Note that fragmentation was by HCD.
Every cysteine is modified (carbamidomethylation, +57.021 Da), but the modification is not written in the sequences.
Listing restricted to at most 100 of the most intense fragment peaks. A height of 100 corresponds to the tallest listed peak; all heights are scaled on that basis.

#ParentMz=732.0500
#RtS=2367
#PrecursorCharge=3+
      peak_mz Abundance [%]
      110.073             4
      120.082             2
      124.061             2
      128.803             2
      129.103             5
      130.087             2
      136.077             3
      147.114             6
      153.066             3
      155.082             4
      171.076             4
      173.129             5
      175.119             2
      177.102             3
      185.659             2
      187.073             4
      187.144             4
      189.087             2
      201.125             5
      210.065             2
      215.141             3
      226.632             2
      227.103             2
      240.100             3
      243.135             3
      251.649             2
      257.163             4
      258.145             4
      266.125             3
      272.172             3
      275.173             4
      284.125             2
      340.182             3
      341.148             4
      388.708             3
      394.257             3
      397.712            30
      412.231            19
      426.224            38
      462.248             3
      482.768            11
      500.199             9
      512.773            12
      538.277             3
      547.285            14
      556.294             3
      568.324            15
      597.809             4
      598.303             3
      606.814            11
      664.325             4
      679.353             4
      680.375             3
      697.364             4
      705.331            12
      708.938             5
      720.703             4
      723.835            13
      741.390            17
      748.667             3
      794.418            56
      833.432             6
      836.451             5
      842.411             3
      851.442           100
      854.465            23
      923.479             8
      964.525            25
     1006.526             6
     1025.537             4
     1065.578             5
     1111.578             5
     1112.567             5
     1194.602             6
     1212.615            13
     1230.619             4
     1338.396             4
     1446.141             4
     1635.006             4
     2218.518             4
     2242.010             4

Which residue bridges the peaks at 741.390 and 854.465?
Taking the difference yields 113.075, in agreement with leucine or isoleucine (L/I), residue mass 113.084.

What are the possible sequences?
[Gln->pyro-Glu]-QTGETKILSTSTIGPEGVHQK (near certain, 99%)

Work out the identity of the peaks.
y8+ 851.442 | y7+ 794.418 | y8++ 426.224 | y7++ 397.712 | y9+ 964.525 | b8+ 854.465 | y3+ 412.231 | b7+ 741.390 | y5+ 568.324 | b12-H2O+ 1212.615 | b10-H2O++ 512.773 | b12-H2O++ 606.814 | y9++ 482.768 | b5+ 500.199 | b9-H2O+ 923.479 | y8-H2O+ 833.432 | y1+ 147.114 | y10+ 1065.578 | b8-H2O+ 836.451 | b11-NH3+ 1112.567 | internal-LS-CO 173.129 | y1-H2O+ 129.103 | internal-LS 201.125 | b11-H2O+ 1111.578 | y6+ 697.364 | y2-NH3+ 258.145 | internal-GPEG 341.148 | internal-GE 187.073 | internal-ST-H2O 171.076 | b12+ 1230.619 | internal-TI-CO 187.144 | y2+ 275.173 | y6-H2O+ 679.353 | internal-GP 155.082 | y2-H2O+ 257.163 | immonium H 110.073 | b11-H2O++ 556.294 | internal-TI 215.141 | b9-H2O++ 462.248 | y6-H2O++ 340.182 | internal-HQ 266.125 | y7-H2O++ 388.708 | internal-ST 189.087 | y1-NH3+ 130.087 | internal-PE 227.103 | internal-GPE 284.125

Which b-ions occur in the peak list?
b5, b7, b8 and b12.

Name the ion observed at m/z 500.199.
The ion at m/z 500.199 is b5+, corresponding to the first 5 residues (QTGET), charge 1+.

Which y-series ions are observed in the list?
y1, y2, y3, y5, y6, y7, y8, y9 and y10.

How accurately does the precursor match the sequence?
Theory gives m/z 732.0499; the error is then +0.2 ppm.